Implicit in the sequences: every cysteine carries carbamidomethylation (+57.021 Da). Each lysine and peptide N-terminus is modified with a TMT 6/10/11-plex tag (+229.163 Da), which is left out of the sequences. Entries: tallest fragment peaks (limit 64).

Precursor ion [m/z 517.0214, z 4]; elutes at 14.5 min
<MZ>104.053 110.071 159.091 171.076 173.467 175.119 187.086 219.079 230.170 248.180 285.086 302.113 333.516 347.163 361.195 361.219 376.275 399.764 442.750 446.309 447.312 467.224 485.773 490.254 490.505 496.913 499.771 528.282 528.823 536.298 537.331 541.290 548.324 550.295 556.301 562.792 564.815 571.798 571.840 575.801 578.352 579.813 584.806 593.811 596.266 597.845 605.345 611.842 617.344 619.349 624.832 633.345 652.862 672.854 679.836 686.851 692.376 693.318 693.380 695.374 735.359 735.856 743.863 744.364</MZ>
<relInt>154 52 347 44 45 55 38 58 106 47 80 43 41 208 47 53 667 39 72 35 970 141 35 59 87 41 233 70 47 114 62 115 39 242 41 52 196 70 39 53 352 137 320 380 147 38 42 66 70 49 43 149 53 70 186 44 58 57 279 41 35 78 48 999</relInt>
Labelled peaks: 376.275 y1, 447.312 y2, 578.352 y3, 693.380 y4, 361.219 b4^2, 442.750 b5^2, 499.771 b6^2, 333.516 b6^3, 550.295 b7^2, 593.811 b8^2, 686.851 b9^2, 744.364 b10^2, 541.290 b7-H2O^2, 584.806 b8-H2O^2, 735.359 b10-H2O^2, 735.856 b10-NH3^2, 302.113 int WD, 104.053 imm. M, 110.071 imm. H, 159.091 imm. W, 230.170 intact tag
Possible sequences:
1. RPTHYNTSWDMAK [99%]
Calculated monoisotopic mass: 2064.0617 Da; Precursor error: -2.5 ppm; Cleavages seen: 9 of 12; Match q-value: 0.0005; From protein: Alpha-mannosidase (CTHT_0067100, G0SGP6); Residues: 867-879; Taxon: Chaetomium thermophilum

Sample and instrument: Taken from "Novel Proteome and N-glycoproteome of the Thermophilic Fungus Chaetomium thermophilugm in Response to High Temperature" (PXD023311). The sample was prepared from Thermochaetoides thermophila. Experimental condition: strain: CGMCC 3.17990; material: mycelium; medium: CCM medium; time: 3 days growth; temperature: 30, 50 and 55 °C mixed in one TMT set; fraction: 16. The protein sample was treated with trypsin for digestion. Instrument: Q Exactive Plus; fragmentation: HCD.